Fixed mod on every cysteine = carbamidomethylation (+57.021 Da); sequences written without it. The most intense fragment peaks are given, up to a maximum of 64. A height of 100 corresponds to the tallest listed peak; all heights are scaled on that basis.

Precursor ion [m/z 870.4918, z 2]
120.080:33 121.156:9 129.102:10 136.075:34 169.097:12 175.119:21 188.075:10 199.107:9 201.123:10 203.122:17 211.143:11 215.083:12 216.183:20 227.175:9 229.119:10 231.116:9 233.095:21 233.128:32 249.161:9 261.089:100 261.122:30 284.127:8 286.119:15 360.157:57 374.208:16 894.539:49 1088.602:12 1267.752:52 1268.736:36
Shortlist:
1. MEVIPYLPLPAEVLR - good
Mods: none | Elemental formula: C82H134N18O21S | Calculated monoisotopic mass: 1738.9692 Da | Mass error: -0.1 ppm | Protein match: Probable ATPase (PMI0740, B4ET52) | Position in protein: 800-814 | Species: Proteus mirabilis | Order taken from the database: M1-E2, P5-L7, P8-L14
Assignments: 136.075 is imm Y | 169.097 is int PA | 175.119 is y1 | 201.123 is int EV-28 | 211.143 is int IP | 229.119 is int EV | 233.095 is a2 | 233.128 is int PY-28 | 261.089 is b2 | 261.122 is int PY | 360.157 is b3 | 374.208 is int IPY | 894.539 is y8 | 1267.752 is y11

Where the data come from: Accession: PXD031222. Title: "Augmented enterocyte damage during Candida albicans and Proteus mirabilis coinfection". Species listed for the study: Candida albicans and Proteus mirabilis HI4320. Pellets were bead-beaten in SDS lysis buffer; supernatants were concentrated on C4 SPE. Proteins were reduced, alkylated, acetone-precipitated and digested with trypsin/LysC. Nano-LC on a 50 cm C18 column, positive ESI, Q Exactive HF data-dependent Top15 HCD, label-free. Recorded for this sample: strain: HI4320; medium: KBM cell culture medium; treatment: none (unconditioned medium); time: 5 h. Proteins were proteolysed with trypsin. For these measurements the instrument was Q Exactive HF.